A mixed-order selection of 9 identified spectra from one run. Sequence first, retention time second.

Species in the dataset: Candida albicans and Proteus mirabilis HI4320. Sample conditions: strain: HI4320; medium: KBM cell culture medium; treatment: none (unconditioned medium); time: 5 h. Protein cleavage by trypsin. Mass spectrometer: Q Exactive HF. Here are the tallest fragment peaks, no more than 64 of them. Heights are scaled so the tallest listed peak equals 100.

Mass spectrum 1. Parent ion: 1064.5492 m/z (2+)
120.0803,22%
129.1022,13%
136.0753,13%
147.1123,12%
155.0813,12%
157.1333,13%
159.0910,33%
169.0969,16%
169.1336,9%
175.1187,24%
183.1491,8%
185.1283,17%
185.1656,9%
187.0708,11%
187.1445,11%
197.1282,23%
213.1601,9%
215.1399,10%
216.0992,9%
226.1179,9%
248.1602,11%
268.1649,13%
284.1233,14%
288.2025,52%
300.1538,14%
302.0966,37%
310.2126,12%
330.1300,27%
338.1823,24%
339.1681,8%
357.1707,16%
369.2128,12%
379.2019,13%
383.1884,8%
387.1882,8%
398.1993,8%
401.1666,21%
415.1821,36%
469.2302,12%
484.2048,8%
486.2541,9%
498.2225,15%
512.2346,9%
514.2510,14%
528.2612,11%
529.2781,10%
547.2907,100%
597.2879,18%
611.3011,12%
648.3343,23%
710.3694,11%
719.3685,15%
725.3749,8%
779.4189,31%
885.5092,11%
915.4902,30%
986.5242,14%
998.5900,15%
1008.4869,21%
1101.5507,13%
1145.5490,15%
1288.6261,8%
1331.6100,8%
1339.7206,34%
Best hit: VDDALLTLWDAPVATPAMTK 0.99
Fragment ions:
120.0803,22% = ?
129.1022,13% = y1-H2O
136.0753,13% = ?
147.1123,12% = y1
155.0813,12% = ?
157.1333,13% = ?
159.0910,33% = immonium W
169.0969,16% = ?
169.1336,9% = ?
175.1187,24% = ?
183.1491,8% = ?
185.1283,17% = ?
185.1656,9% = ?
187.0708,11% = ?
187.1445,11% = ?
197.1282,23% = ?
213.1601,9% = ?
215.1399,10% = ?
216.0992,9% = ?
226.1179,9% = ?
248.1602,11% = y2
268.1649,13% = APV internal
284.1233,14% = DAP internal
288.2025,52% = ?
300.1538,14% = DAL internal
302.0966,37% = DDA internal
310.2126,12% = ?
330.1300,27% = b3
338.1823,24% = ?
339.1681,8% = ?
357.1707,16% = ?
369.2128,12% = PVAT internal
379.2019,13% = y3
383.1884,8% = DAPV internal
387.1882,8% = ?
398.1993,8% = ?
401.1666,21% = b4
415.1821,36% = DDAL internal
469.2302,12% = ?
484.2048,8% = ?
486.2541,9% = a5
498.2225,15% = ?
512.2346,9% = ?
514.2510,14% = b5
528.2612,11% = ?
529.2781,10% = y5-H2O
547.2907,100% = y5
597.2879,18% = ?
611.3011,12% = ?
648.3343,23% = y6
710.3694,11% = b7-H2O
719.3685,15% = y7
725.3749,8% = ?
779.4189,31% = ?
885.5092,11% = ?
915.4902,30% = y9
986.5242,14% = y10
998.5900,15% = ?
1008.4869,21% = ?
1101.5507,13% = y11
1145.5490,15% = ?
1288.6261,8% = ?
1331.6100,8% = ?
1339.7206,34% = ?
RT: 164.7 min

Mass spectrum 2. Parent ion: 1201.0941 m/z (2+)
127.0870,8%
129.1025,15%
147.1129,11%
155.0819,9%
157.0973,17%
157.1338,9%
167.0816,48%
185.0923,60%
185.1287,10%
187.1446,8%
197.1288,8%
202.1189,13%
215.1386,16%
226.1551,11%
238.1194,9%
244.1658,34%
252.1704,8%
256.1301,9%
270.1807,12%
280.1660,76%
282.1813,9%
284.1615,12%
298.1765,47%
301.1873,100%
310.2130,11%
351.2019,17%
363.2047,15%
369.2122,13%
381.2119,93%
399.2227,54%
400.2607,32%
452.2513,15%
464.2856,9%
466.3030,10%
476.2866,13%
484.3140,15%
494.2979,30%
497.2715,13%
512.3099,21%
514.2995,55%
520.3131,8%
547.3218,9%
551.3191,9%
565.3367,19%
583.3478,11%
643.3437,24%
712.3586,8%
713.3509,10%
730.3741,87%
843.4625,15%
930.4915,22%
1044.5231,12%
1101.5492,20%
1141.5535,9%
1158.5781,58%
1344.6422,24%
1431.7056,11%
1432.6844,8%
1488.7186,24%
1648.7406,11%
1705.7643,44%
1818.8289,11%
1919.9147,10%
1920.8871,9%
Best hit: LAPSLTLGC[Carbamidomethyl]GSWGGNSISENVGPK 0.99
Fragment ions:
127.0870,8% = GP-CO internal
129.1025,15% = y1-H2O
147.1129,11% = y1
155.0819,9% = GP internal
157.0973,17% = VG internal
157.1338,9% = a2
167.0816,48% = PS-H2O internal
185.0923,60% = PS internal
185.1287,10% = b2
187.1446,8% = LT-CO internal
197.1288,8% = LT-H2O internal
202.1189,13% = ?
215.1386,16% = LT internal
226.1551,11% = y2-H2O
238.1194,9% = APS-H2O internal
244.1658,34% = y2
252.1704,8% = ?
256.1301,9% = APS internal
270.1807,12% = ?
280.1660,76% = PSL-H2O internal
282.1813,9% = b3
284.1615,12% = y3-NH3
298.1765,47% = PSL internal
301.1873,100% = y3
310.2130,11% = ?
351.2019,17% = b4-H2O
363.2047,15% = ?
369.2122,13% = b4
381.2119,93% = ?
399.2227,54% = PSLT internal
400.2607,32% = y4
452.2513,15% = ?
464.2856,9% = b5-H2O
466.3030,10% = ?
476.2866,13% = ?
484.3140,15% = ?
494.2979,30% = ?
497.2715,13% = y5-NH3
512.3099,21% = PSLTL internal
514.2995,55% = y5
520.3131,8% = ?
547.3218,9% = ?
551.3191,9% = ?
565.3367,19% = b6-H2O
583.3478,11% = b6
643.3437,24% = y6
712.3586,8% = y7-H2O
713.3509,10% = y7-NH3
730.3741,87% = y7
843.4625,15% = y8
930.4915,22% = y9
1044.5231,12% = y10
1101.5492,20% = y11
1141.5535,9% = y12-NH3
1158.5781,58% = y12
1344.6422,24% = y13
1431.7056,11% = y14
1432.6844,8% = ?
1488.7186,24% = y15
1648.7406,11% = y16
1705.7643,44% = y17
1818.8289,11% = y18
1919.9147,10% = y19
1920.8871,9% = ?
RT: 140.1 min

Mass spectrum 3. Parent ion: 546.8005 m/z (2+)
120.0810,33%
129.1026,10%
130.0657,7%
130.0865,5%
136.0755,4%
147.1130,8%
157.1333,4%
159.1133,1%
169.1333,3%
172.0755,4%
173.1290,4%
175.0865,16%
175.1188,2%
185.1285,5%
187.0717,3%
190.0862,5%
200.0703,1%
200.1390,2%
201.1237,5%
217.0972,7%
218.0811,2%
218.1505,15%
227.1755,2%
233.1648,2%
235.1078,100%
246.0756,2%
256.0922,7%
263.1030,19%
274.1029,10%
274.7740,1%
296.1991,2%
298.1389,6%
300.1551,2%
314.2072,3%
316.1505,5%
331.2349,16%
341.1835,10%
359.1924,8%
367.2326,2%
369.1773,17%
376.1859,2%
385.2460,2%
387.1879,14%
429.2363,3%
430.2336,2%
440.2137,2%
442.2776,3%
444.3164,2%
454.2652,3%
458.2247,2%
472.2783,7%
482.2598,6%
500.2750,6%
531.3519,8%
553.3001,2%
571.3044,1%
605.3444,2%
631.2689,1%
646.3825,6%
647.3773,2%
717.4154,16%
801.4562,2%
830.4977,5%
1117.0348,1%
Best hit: DFIADSIIAK 0.99
Fragment ions:
120.0810,33% = immonium F
129.1026,10% = y1-H2O
130.0657,7% = ?
130.0865,5% = y1-NH3
136.0755,4% = ?
147.1130,8% = y1
157.1333,4% = IA-CO internal
159.1133,1% = ?
169.1333,3% = ?
172.0755,4% = ?
173.1290,4% = ?
175.0865,16% = ?
175.1188,2% = ?
185.1285,5% = IA internal
187.0717,3% = AD internal
190.0862,5% = ?
200.0703,1% = ?
200.1390,2% = y2-H2O
201.1237,5% = y2-NH3
217.0972,7% = ?
218.0811,2% = ?
218.1505,15% = y2
227.1755,2% = II internal
233.1648,2% = ?
235.1078,100% = a2
246.0756,2% = ?
256.0922,7% = ADS-H2O internal
263.1030,19% = b2
274.1029,10% = ADS internal
274.7740,1% = ?
296.1991,2% = ?
298.1389,6% = DSI-H2O internal
300.1551,2% = IAD internal
314.2072,3% = y3-NH3
316.1505,5% = DSI internal
331.2349,16% = y3
341.1835,10% = ?
359.1924,8% = ?
367.2326,2% = ?
369.1773,17% = ?
376.1859,2% = b3
385.2460,2% = SIIA internal
387.1879,14% = IADS internal
429.2363,3% = DSII internal
430.2336,2% = ?
440.2137,2% = ?
442.2776,3% = ?
444.3164,2% = y4
454.2652,3% = ?
458.2247,2% = ?
472.2783,7% = ?
482.2598,6% = ?
500.2750,6% = ?
531.3519,8% = y5
553.3001,2% = ?
571.3044,1% = ?
605.3444,2% = ?
631.2689,1% = b6-H2O
646.3825,6% = y6
647.3773,2% = ?
717.4154,16% = y7
801.4562,2% = ?
830.4977,5% = y8
1117.0348,1% = ?
RT: 108.0 min

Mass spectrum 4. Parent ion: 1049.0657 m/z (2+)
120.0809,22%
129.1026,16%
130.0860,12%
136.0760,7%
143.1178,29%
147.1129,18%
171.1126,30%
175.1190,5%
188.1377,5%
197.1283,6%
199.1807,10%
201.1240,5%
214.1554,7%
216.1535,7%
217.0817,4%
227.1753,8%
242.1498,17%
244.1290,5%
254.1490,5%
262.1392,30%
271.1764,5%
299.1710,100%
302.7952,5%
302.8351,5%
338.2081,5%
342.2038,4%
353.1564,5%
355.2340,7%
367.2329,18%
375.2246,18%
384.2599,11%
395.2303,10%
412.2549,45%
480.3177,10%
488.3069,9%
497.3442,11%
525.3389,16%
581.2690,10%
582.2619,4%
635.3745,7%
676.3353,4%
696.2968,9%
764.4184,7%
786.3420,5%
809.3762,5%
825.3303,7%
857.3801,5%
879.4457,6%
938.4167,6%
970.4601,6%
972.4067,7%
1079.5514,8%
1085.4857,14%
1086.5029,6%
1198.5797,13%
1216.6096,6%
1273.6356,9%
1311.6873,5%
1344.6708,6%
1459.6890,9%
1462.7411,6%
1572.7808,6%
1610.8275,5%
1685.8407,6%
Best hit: GLQLLIDAGHSLDEFLIDK 0.99
Fragment ions:
120.0809,22% = immonium F
129.1026,16% = y1-H2O
130.0860,12% = y1-NH3
136.0760,7% = ?
143.1178,29% = a2
147.1129,18% = y1
171.1126,30% = b2
175.1190,5% = ?
188.1377,5% = ?
197.1283,6% = ?
199.1807,10% = LL-CO internal
201.1240,5% = SL internal
214.1554,7% = LQ-CO internal
216.1535,7% = ?
217.0817,4% = ?
227.1753,8% = LL internal
242.1498,17% = LQ internal
244.1290,5% = y2-H2O
254.1490,5% = ?
262.1392,30% = y2
271.1764,5% = a3
299.1710,100% = b3
302.7952,5% = ?
302.8351,5% = ?
338.2081,5% = ?
342.2038,4% = LID internal
353.1564,5% = AGHS internal
355.2340,7% = LQL internal
367.2329,18% = ?
375.2246,18% = y3
384.2599,11% = a4
395.2303,10% = b4-NH3
412.2549,45% = b4
480.3177,10% = ?
488.3069,9% = y4
497.3442,11% = a5
525.3389,16% = b5
581.2690,10% = ?
582.2619,4% = ?
635.3745,7% = y5
676.3353,4% = ?
696.2968,9% = ?
764.4184,7% = y6
786.3420,5% = ?
809.3762,5% = ?
825.3303,7% = ?
857.3801,5% = ?
879.4457,6% = y7
938.4167,6% = ?
970.4601,6% = ?
972.4067,7% = ?
1079.5514,8% = y9
1085.4857,14% = ?
1086.5029,6% = ?
1198.5797,13% = ?
1216.6096,6% = y10
1273.6356,9% = y11
1311.6873,5% = ?
1344.6708,6% = y12
1459.6890,9% = y13
1462.7411,6% = b14
1572.7808,6% = y14
1610.8275,5% = ?
1685.8407,6% = ?
RT: 166.4 min

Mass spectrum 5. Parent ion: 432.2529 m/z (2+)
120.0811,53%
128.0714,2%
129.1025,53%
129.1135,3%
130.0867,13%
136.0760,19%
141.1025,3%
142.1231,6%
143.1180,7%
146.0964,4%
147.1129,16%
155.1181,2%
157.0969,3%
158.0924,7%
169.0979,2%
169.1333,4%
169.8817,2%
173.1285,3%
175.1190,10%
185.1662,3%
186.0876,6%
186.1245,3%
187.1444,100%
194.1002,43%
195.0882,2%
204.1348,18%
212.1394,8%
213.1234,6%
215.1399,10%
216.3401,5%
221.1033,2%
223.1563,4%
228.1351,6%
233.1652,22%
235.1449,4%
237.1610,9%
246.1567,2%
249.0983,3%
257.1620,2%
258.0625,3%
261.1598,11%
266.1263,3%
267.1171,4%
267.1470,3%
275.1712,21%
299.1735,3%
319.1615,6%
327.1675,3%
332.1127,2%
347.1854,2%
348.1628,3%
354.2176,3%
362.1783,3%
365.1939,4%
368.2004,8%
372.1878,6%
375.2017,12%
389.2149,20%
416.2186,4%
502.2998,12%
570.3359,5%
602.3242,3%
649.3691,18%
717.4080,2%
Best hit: TLFINAGK 0.99
Fragment ions:
120.0811,53% = immonium F
128.0714,2% = ?
129.1025,53% = y1-H2O
129.1135,3% = ?
130.0867,13% = y1-NH3
136.0760,19% = ?
141.1025,3% = ?
142.1231,6% = ?
143.1180,7% = ?
146.0964,4% = ?
147.1129,16% = y1
155.1181,2% = ?
157.0969,3% = ?
158.0924,7% = NA-CO internal
169.0979,2% = ?
169.1333,4% = ?
169.8817,2% = ?
173.1285,3% = ?
175.1190,10% = ?
185.1662,3% = ?
186.0876,6% = NA internal
186.1245,3% = y2-H2O
187.1444,100% = a2
194.1002,43% = ?
195.0882,2% = ?
204.1348,18% = y2
212.1394,8% = ?
213.1234,6% = ?
215.1399,10% = b2
216.3401,5% = ?
221.1033,2% = ?
223.1563,4% = ?
228.1351,6% = IN internal
233.1652,22% = LF-CO internal
235.1449,4% = ?
237.1610,9% = ?
246.1567,2% = ?
249.0983,3% = ?
257.1620,2% = y3-H2O
258.0625,3% = ?
261.1598,11% = LF internal
266.1263,3% = ?
267.1171,4% = ?
267.1470,3% = ?
275.1712,21% = y3
299.1735,3% = INA internal
319.1615,6% = ?
327.1675,3% = ?
332.1127,2% = ?
347.1854,2% = ?
348.1628,3% = ?
354.2176,3% = ?
362.1783,3% = ?
365.1939,4% = ?
368.2004,8% = ?
372.1878,6% = y4-NH3
375.2017,12% = FIN internal
389.2149,20% = y4
416.2186,4% = ?
502.2998,12% = y5
570.3359,5% = ?
602.3242,3% = ?
649.3691,18% = y6
717.4080,2% = ?
RT: 43.4 min

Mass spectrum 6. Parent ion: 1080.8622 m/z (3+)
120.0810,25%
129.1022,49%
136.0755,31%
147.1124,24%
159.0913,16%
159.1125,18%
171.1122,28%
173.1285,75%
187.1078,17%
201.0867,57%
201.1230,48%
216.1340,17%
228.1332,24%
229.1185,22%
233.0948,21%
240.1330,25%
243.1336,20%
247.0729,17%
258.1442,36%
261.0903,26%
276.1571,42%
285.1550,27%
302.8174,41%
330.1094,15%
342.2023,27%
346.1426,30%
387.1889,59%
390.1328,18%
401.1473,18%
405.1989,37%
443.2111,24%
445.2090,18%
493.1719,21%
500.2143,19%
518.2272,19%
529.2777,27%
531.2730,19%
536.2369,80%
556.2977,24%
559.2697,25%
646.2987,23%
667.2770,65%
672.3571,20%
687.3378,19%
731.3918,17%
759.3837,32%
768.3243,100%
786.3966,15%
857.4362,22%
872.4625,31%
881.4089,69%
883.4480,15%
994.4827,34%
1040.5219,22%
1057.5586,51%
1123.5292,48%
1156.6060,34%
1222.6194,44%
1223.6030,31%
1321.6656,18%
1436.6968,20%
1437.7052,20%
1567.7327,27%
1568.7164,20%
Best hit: SISKDDILNAVAEMSVMDVVELITMMEEK 0.99
Fragment ions:
120.0810,25% = ?
129.1022,49% = y1-H2O
136.0755,31% = ?
147.1124,24% = y1
159.0913,16% = ?
159.1125,18% = SV-CO internal
171.1122,28% = AV internal
173.1285,75% = a2
187.1078,17% = SV internal
201.0867,57% = AE internal
201.1230,48% = b2
216.1340,17% = SK internal
228.1332,24% = LN internal
229.1185,22% = DI internal
233.0948,21% = TM internal
240.1330,25% = ?
243.1336,20% = EL internal
247.0729,17% = MD internal
258.1442,36% = y2-H2O
261.0903,26% = EM internal
276.1571,42% = y2
285.1550,27% = NAV internal
302.8174,41% = ?
330.1094,15% = ?
342.2023,27% = DIL internal
346.1426,30% = VMD internal
387.1889,59% = y3-H2O
390.1328,18% = MEE internal
401.1473,18% = ?
405.1989,37% = y3
443.2111,24% = DVVE internal
445.2090,18% = VMDV internal
493.1719,21% = ?
500.2143,19% = ?
518.2272,19% = y4-H2O
529.2777,27% = b10 2+
531.2730,19% = b5
536.2369,80% = y4
556.2977,24% = ?
559.2697,25% = ?
646.2987,23% = b6
667.2770,65% = y5
672.3571,20% = ?
687.3378,19% = ?
731.3918,17% = a7
759.3837,32% = b7
768.3243,100% = y6
786.3966,15% = ?
857.4362,22% = ?
872.4625,31% = b8
881.4089,69% = y7
883.4480,15% = ?
994.4827,34% = y8
1040.5219,22% = b10-NH3
1057.5586,51% = b10
1123.5292,48% = y9
1156.6060,34% = b11
1222.6194,44% = y10
1223.6030,31% = ?
1321.6656,18% = y11
1436.6968,20% = y12
1437.7052,20% = y12 iso1
1567.7327,27% = y13
1568.7164,20% = ?
RT: 195.6 min

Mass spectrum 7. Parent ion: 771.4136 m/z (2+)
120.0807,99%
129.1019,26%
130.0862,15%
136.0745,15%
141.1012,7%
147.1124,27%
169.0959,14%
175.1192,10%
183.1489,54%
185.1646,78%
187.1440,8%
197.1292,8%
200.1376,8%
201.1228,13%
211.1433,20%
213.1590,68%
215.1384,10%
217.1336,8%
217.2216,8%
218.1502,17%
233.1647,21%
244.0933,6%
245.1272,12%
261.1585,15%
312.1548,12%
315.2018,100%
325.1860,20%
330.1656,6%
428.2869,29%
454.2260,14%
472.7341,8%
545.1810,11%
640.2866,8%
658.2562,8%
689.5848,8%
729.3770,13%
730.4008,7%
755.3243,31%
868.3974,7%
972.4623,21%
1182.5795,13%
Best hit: VLFPINEGEDIPAK 0.99
Fragment ions:
120.0807,99% = immonium F
129.1019,26% = y1-H2O
130.0862,15% = y1-NH3
136.0745,15% = ?
141.1012,7% = PA-CO internal
147.1124,27% = y1
169.0959,14% = PA internal
175.1192,10% = ?
183.1489,54% = PI-CO internal
185.1646,78% = a2
187.1440,8% = ?
197.1292,8% = ?
200.1376,8% = y2-H2O
201.1228,13% = y2-NH3
211.1433,20% = PI internal
213.1590,68% = b2
215.1384,10% = ?
217.1336,8% = FP-CO internal
217.2216,8% = ?
218.1502,17% = y2
233.1647,21% = LF-CO internal
244.0933,6% = NE internal
245.1272,12% = FP internal
261.1585,15% = LF internal
312.1548,12% = ?
315.2018,100% = y3
325.1860,20% = PIN internal
330.1656,6% = ?
428.2869,29% = y4
454.2260,14% = PINE internal
472.7341,8% = ?
545.1810,11% = ?
640.2866,8% = ?
658.2562,8% = ?
689.5848,8% = ?
729.3770,13% = y7
730.4008,7% = ?
755.3243,31% = ?
868.3974,7% = ?
972.4623,21% = y9
1182.5795,13% = ?
RT: 113.1 min

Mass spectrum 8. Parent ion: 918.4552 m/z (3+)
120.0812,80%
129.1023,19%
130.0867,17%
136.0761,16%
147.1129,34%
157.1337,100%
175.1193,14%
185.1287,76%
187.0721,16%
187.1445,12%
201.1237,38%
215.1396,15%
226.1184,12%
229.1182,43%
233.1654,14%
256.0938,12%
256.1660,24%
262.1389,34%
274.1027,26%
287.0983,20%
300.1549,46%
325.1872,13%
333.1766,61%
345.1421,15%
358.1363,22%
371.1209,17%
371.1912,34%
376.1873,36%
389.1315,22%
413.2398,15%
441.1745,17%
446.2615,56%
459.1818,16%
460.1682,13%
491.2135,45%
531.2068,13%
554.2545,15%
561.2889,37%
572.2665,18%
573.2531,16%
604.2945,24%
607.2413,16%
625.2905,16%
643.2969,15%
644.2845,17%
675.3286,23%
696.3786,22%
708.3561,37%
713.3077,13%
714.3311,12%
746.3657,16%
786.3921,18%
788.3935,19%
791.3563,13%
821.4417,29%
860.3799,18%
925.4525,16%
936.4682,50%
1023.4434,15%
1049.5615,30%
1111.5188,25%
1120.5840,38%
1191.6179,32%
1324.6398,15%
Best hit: AIADSDAFSIAGGGDTLAAIDLFDIADK 0.99
Fragment ions:
120.0812,80% = immonium F
129.1023,19% = y1-H2O
130.0867,17% = y1-NH3
136.0761,16% = ?
147.1129,34% = y1
157.1337,100% = a2
175.1193,14% = ?
185.1287,76% = b2
187.0721,16% = AD internal
187.1445,12% = TL-CO internal
201.1237,38% = SI internal
215.1396,15% = TL internal
226.1184,12% = ?
229.1182,43% = ID internal
233.1654,14% = ?
256.0938,12% = ADS-H2O internal
256.1660,24% = b3
262.1389,34% = y2
274.1027,26% = ADS internal
287.0983,20% = GGGD internal
300.1549,46% = IAD internal
325.1872,13% = ?
333.1766,61% = y3
345.1421,15% = ?
358.1363,22% = ?
371.1209,17% = ?
371.1912,34% = b4
376.1873,36% = DLF internal
389.1315,22% = ADSD internal
413.2398,15% = AIDL internal
441.1745,17% = ?
446.2615,56% = y4
459.1818,16% = ?
460.1682,13% = ?
491.2135,45% = DLFD internal
531.2068,13% = ?
554.2545,15% = ?
561.2889,37% = y5
572.2665,18% = ?
573.2531,16% = b6
604.2945,24% = ?
607.2413,16% = ?
625.2905,16% = ?
643.2969,15% = ?
644.2845,17% = b7
675.3286,23% = ?
696.3786,22% = ?
708.3561,37% = y6
713.3077,13% = ?
714.3311,12% = ?
746.3657,16% = ?
786.3921,18% = ?
788.3935,19% = ?
791.3563,13% = b8
821.4417,29% = y7
860.3799,18% = b9-H2O
925.4525,16% = ?
936.4682,50% = y8
1023.4434,15% = ?
1049.5615,30% = y9
1111.5188,25% = ?
1120.5840,38% = y10
1191.6179,32% = y11
1324.6398,15% = ?
RT: 182.2 min

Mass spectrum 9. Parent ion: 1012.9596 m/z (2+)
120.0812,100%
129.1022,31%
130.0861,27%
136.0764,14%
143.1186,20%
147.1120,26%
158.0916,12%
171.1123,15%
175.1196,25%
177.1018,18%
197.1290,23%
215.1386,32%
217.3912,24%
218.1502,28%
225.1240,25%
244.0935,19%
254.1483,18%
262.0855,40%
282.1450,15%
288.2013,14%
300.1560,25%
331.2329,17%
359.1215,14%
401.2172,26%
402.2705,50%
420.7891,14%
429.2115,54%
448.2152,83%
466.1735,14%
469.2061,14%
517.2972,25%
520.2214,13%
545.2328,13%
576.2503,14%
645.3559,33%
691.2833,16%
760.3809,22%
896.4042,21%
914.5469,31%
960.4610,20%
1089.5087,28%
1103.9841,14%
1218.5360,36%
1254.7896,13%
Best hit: ELGFM[Oxidation]NVEEAEDGADALAK 0.99
Fragment ions:
120.0812,100% = immonium F
129.1022,31% = y1-H2O
130.0861,27% = y1-NH3
136.0764,14% = ?
143.1186,20% = LG-CO internal
147.1120,26% = y1
158.0916,12% = ?
171.1123,15% = LG internal
175.1196,25% = ?
177.1018,18% = ?
197.1290,23% = ?
215.1386,32% = a2
217.3912,24% = ?
218.1502,28% = y2
225.1240,25% = b2-H2O
244.0935,19% = DGA internal
254.1483,18% = ?
262.0855,40% = M[Oxidation]N internal
282.1450,15% = b3-H2O
288.2013,14% = ?
300.1560,25% = b3
331.2329,17% = y3
359.1215,14% = DGAD internal
401.2172,26% = ?
402.2705,50% = y4
420.7891,14% = ?
429.2115,54% = b4-H2O
448.2152,83% = ?
466.1735,14% = GFM[Oxidation]N internal
469.2061,14% = ?
517.2972,25% = y5
520.2214,13% = ?
545.2328,13% = ?
576.2503,14% = b5-H2O
645.3559,33% = y7
691.2833,16% = b6-NH3
760.3809,22% = y8
896.4042,21% = ?
914.5469,31% = ?
960.4610,20% = y10
1089.5087,28% = y11
1103.9841,14% = ?
1218.5360,36% = y12
1254.7896,13% = ?
RT: 135.1 min